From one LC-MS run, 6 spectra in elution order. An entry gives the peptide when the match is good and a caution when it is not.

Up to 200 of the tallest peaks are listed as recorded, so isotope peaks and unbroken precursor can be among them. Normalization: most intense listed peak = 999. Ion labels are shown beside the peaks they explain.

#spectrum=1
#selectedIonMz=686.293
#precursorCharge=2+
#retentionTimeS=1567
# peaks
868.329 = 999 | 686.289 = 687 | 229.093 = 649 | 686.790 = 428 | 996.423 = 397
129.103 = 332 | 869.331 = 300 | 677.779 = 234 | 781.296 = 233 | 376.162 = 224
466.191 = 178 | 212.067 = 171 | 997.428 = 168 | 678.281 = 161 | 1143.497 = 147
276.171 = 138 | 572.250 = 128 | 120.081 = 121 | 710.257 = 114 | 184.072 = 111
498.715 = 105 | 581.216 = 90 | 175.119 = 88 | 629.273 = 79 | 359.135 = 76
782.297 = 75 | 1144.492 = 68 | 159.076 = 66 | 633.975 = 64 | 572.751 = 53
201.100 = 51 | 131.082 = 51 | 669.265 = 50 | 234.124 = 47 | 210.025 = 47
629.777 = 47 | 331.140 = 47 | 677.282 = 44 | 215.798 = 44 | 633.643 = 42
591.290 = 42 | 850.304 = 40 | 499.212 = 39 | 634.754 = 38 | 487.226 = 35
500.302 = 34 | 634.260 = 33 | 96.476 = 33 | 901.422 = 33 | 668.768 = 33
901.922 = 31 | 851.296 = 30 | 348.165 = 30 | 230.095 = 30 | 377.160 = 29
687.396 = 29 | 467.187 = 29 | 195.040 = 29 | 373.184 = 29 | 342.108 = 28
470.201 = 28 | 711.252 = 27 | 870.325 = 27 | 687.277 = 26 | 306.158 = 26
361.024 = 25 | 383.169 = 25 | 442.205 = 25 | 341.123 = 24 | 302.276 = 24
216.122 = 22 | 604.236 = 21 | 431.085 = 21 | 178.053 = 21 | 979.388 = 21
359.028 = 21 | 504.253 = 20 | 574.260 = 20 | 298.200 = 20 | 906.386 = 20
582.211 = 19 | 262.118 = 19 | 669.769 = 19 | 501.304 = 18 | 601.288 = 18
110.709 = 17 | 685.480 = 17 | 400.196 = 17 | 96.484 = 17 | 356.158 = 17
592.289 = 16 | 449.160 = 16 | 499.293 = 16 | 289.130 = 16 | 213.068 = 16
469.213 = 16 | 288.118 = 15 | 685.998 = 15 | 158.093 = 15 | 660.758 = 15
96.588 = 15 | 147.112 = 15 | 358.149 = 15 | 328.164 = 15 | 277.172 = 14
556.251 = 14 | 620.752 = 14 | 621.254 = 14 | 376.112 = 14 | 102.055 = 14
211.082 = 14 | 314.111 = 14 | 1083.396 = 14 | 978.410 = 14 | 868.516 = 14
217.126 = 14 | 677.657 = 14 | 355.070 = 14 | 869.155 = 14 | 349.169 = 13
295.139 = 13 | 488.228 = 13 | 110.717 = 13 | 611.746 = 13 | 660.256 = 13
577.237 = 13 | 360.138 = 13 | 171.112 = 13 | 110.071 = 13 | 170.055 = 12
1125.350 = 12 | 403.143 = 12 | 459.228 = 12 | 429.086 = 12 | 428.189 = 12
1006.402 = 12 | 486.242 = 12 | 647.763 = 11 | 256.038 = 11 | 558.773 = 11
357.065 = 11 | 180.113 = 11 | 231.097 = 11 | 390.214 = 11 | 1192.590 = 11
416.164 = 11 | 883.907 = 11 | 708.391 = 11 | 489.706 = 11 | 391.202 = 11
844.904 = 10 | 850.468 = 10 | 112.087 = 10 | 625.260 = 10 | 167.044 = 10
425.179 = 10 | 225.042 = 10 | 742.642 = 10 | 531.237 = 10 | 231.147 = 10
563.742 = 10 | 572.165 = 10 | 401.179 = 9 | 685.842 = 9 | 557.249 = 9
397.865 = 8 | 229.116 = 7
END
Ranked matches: unassigned

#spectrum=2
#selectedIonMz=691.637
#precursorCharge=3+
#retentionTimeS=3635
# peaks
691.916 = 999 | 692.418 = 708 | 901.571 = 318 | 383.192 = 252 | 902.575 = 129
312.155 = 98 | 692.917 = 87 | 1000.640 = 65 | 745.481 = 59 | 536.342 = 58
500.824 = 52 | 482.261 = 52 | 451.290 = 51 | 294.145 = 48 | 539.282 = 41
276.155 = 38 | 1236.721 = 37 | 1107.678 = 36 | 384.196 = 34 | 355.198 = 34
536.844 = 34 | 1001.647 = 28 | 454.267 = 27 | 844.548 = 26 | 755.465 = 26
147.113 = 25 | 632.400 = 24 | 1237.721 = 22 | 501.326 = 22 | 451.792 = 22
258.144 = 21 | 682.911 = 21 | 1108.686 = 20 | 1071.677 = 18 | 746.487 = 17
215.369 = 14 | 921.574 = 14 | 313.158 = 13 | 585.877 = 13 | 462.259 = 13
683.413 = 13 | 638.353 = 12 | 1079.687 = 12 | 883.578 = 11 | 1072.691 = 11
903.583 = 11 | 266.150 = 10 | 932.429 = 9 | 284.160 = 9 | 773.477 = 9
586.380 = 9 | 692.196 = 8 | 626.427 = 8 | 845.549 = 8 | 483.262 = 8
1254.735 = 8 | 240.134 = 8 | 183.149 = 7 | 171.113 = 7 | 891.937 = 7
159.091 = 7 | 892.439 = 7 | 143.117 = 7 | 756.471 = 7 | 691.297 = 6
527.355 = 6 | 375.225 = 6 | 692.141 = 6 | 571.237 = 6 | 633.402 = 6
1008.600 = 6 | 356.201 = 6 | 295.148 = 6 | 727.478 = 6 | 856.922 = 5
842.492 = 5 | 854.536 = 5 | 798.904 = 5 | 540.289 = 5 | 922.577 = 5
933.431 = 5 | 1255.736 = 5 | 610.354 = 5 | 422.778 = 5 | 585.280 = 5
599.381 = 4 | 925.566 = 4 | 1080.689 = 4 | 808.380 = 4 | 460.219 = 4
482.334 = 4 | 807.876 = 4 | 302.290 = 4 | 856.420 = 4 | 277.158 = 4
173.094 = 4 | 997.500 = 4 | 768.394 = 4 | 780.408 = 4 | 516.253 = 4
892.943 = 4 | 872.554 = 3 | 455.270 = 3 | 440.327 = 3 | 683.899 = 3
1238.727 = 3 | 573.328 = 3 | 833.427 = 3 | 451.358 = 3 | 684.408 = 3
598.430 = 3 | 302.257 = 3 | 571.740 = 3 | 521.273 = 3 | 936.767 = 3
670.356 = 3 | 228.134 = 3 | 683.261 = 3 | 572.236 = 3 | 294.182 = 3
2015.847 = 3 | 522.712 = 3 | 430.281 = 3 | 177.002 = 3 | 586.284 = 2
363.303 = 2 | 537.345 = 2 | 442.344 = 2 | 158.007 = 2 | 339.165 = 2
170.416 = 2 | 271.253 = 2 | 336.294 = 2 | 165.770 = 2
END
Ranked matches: none found

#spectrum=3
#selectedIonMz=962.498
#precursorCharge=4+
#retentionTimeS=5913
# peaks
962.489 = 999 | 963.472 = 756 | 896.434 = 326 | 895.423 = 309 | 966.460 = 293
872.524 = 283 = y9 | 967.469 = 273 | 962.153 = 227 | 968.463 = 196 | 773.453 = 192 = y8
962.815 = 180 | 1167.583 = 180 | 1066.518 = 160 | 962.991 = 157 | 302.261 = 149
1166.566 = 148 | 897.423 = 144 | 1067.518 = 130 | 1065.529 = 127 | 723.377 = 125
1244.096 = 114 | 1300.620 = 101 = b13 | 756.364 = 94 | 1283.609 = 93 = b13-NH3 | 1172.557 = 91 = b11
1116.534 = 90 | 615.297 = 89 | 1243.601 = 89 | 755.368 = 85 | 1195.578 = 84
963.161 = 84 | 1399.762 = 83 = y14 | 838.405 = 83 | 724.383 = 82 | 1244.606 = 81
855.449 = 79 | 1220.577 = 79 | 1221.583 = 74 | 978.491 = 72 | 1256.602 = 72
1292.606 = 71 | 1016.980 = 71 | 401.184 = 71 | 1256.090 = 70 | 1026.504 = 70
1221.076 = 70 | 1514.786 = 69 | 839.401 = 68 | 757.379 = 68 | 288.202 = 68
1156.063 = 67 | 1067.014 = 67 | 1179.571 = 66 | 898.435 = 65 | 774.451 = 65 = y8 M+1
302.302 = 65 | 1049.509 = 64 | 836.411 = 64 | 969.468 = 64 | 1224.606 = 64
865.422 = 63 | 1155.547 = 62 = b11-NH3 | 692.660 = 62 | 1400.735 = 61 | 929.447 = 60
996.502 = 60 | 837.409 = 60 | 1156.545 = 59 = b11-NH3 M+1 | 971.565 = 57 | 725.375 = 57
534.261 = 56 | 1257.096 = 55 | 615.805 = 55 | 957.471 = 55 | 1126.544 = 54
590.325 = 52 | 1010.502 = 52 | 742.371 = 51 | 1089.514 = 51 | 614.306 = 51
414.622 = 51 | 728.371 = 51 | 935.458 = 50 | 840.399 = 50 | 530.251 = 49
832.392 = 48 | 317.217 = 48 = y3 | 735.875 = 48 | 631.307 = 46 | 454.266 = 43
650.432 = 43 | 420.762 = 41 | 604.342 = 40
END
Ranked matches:
1. FANNGAQLDQLGALYQPTSMLTIEGNQVVGATNIVAK (possible)

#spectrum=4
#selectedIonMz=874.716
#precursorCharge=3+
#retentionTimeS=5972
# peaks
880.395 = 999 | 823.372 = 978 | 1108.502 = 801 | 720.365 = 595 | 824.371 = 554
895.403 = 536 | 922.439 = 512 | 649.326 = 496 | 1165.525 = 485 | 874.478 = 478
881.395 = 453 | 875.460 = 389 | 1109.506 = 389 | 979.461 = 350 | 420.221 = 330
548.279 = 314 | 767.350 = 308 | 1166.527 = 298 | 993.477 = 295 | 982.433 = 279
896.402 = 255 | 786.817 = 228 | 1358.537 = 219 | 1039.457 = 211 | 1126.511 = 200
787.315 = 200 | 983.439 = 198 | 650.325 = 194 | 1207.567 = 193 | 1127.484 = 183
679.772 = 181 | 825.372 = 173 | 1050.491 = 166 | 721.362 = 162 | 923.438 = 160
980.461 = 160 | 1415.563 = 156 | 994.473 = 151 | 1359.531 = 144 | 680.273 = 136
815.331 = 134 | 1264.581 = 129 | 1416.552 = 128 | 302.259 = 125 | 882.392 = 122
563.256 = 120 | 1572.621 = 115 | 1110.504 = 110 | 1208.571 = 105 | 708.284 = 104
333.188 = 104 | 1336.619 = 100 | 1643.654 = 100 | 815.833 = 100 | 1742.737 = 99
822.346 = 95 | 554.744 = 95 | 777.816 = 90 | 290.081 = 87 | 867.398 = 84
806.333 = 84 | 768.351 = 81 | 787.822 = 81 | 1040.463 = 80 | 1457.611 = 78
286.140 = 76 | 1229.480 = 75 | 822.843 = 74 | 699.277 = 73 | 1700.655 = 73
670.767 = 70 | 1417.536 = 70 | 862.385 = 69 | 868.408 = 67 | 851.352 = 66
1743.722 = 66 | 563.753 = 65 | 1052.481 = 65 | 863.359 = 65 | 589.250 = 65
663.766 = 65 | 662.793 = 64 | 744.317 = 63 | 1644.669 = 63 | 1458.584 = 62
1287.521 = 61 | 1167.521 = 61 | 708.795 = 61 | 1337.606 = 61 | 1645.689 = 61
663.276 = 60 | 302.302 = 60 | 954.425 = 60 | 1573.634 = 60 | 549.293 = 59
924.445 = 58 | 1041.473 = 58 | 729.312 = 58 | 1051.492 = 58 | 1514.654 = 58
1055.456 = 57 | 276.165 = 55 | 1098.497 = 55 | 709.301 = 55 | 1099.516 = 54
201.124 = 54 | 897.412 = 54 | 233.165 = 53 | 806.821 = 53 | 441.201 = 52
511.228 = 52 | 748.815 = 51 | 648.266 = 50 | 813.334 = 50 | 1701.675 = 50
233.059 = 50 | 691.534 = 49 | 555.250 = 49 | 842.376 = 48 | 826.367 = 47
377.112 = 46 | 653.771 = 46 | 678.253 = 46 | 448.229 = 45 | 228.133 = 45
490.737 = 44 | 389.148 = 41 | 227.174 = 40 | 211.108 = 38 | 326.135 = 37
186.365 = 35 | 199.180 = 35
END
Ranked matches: no reliable match

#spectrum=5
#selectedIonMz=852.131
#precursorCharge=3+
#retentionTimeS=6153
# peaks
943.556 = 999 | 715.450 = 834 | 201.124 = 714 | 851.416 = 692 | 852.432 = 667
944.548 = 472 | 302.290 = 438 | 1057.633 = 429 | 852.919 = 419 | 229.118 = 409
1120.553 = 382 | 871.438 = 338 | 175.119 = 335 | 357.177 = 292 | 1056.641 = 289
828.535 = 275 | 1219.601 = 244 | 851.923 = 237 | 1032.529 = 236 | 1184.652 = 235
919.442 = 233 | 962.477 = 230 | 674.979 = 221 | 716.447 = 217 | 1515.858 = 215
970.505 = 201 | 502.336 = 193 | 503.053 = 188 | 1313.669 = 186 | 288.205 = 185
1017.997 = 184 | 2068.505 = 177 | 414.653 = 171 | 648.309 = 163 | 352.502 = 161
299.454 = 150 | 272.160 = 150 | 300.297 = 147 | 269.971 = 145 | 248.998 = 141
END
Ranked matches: no confident match

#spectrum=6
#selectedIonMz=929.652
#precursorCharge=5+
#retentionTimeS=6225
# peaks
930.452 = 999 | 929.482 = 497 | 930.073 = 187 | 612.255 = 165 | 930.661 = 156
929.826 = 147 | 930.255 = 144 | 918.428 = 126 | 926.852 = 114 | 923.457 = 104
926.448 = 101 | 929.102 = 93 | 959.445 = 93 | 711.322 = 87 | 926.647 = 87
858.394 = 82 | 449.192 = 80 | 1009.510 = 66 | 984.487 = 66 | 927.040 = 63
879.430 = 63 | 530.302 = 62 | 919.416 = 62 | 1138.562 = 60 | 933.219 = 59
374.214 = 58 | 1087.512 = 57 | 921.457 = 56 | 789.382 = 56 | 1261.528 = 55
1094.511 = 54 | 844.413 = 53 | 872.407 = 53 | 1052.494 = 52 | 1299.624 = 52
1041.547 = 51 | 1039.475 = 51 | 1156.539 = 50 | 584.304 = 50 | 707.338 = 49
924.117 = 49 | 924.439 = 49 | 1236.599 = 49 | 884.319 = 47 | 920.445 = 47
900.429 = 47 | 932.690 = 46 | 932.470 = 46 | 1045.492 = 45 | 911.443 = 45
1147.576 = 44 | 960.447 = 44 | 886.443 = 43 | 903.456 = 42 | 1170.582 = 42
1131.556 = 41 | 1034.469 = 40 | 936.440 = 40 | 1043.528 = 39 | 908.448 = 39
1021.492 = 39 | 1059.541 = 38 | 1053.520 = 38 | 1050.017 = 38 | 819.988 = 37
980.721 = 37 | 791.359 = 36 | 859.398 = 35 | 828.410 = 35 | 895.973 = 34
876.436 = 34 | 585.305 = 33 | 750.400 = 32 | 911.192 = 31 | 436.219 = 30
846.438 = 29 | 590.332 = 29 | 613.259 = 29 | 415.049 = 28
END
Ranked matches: no confident match

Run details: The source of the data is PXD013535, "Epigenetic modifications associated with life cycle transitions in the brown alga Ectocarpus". Material from Ectocarpus siliculosus was analysed. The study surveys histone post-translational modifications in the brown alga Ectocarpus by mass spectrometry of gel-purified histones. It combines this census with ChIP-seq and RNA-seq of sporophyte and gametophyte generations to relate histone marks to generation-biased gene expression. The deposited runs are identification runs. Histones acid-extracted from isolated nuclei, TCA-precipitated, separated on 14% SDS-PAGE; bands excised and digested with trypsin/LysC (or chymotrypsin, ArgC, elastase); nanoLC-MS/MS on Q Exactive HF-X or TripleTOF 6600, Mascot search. Sample conditions: strain: Ec32; material: histones from isolated nuclei; extract: acid-extracted histones, SDS-PAGE gel band, protease digest. Digestion enzyme: trypsin. The instrument in this experiment was Q Exactive HF-X; ions were fragmented by HCD.